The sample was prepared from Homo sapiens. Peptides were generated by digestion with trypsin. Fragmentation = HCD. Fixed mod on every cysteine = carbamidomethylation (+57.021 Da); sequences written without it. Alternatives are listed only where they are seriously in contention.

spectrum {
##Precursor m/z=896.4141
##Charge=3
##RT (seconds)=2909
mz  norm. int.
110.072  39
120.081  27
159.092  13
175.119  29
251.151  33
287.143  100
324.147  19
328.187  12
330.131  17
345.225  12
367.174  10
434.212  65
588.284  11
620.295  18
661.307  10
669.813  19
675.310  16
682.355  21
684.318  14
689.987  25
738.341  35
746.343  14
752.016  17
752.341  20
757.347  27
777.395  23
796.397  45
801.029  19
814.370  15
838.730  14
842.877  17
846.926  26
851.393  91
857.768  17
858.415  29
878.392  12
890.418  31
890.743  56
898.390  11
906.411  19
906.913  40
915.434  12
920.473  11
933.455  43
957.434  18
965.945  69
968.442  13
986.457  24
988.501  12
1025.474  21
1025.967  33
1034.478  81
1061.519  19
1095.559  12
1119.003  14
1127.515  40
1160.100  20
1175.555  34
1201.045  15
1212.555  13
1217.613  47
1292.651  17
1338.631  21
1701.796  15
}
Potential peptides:
1. [+42.0106]-MLFWHTQPEHYNQHNSGSYLR, probability 0.99
Mods: acetylation on the N-terminus
Elemental formula: C121H167N35O34S
Intensity explained: 75%
Bonds covered: 15 of 20
Source protein: Transcription factor CP2-like protein 1 (TFCP2L1, Q9NZI6)
Residues: 1-21
Organism: Homo sapiens
Measured neutral mass: 2686.220 Da
Order not shown by the fragments: P8-E9, S16-L20
Fragment ions: H immonium (110.072), F immonium (120.081), W immonium (159.092), y1 (175.119), b2 (287.143), int(WH) (324.147), int(HTQ) (367.174), b3 (434.212), y10++ (588.284), b4 (620.295), y11-NH3++ (661.307), y11++ (669.813), b10++ (675.310), y6 (682.355), y12++ (738.341), y18+++ (752.016), b5 (757.347), y7 (796.397), y20+++ (838.730), y14-NH3++ (842.877), y14++ (851.393), precursor-H2O+++ (890.418), precursor-NH3+++ (890.743), y15-H2O++ (906.411), y15-NH3++ (906.913), y15++ (915.434), y8 (933.455), y16-NH3++ (957.434), y16++ (965.945), b7-H2O (968.442), b7 (986.457), y17-H2O++ (1025.474), y17-NH3++ (1025.967), y17++ (1034.478), y9 (1061.519), y18++ (1127.515), y10 (1175.555), y19++ (1201.045), b9 (1212.555), y11 (1338.631), y14 (1701.796)